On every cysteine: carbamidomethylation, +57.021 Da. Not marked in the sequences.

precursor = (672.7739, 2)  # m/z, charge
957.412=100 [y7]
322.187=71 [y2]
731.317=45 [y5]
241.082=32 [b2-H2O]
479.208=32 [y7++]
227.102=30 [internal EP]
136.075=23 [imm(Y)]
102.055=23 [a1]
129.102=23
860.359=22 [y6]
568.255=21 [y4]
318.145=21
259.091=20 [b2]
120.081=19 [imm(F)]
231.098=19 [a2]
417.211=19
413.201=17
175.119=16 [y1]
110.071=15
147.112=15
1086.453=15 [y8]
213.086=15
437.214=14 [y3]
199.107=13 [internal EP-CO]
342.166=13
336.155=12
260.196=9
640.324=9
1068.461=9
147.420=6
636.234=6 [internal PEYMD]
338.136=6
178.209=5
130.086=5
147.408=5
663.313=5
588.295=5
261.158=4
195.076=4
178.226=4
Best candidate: EEEPEYMDFR 99%
Modified residues: none; Chemical formula: C58H81N13O22S; Monoisotopic mass: 1343.5340 Da; Mass error: -0.5 ppm; Backbone bonds with an ion: 8 of 9; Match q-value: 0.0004; Order not fixed by the main ion series: none

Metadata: Sample conditions: run type: standard; material: synthetic tryptic peptide pool. Instrument = Orbitrap Fusion ETD; fragmentation = HCD. The peptides are synthetic standards.